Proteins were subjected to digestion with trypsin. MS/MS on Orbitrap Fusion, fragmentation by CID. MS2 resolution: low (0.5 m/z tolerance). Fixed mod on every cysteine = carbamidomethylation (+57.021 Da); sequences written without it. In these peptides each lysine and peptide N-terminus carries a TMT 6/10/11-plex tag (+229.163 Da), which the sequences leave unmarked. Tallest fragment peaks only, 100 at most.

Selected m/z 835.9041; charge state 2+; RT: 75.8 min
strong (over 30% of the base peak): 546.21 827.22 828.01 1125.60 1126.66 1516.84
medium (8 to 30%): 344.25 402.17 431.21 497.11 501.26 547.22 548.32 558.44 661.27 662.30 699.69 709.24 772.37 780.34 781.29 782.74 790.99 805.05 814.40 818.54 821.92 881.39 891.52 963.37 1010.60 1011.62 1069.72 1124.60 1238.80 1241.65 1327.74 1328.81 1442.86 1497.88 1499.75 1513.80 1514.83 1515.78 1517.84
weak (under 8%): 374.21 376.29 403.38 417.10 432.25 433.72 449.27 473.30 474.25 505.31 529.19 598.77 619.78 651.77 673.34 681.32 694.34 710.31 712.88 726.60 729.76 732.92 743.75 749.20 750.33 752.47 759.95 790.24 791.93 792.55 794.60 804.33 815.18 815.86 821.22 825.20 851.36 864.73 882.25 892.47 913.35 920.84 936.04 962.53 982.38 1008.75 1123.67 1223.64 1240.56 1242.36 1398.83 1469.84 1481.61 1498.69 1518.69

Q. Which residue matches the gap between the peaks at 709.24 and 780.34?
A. The two peaks differ by 71.10; this matches alanine (A), residue mass 71.04.

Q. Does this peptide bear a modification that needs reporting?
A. No, none to report.

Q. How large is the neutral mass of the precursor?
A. 1669.794 Da, the result of (m/z minus 1.00728) times 2.

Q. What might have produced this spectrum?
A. NSDYATELNCVR (secure)

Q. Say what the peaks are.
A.
344.25  b1
417.10  y3-NH3
431.21  b2
529.19  b3-NH3
546.21  b3
547.22  b3 13C
661.27  y5
681.32  a4
709.24  b4
710.31  b4 13C
772.37  y6-H2O
780.34  b5
827.22  precursor-H2O 2+
881.39  b6
891.52  y7
892.47  y7 13C
962.53  y8
982.38  a7
1125.60  y9
1240.56  y10

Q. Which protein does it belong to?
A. Splicing factor YJU2 (PAPYR_2087, A0ABQ8UQS9), residues 95 to 106.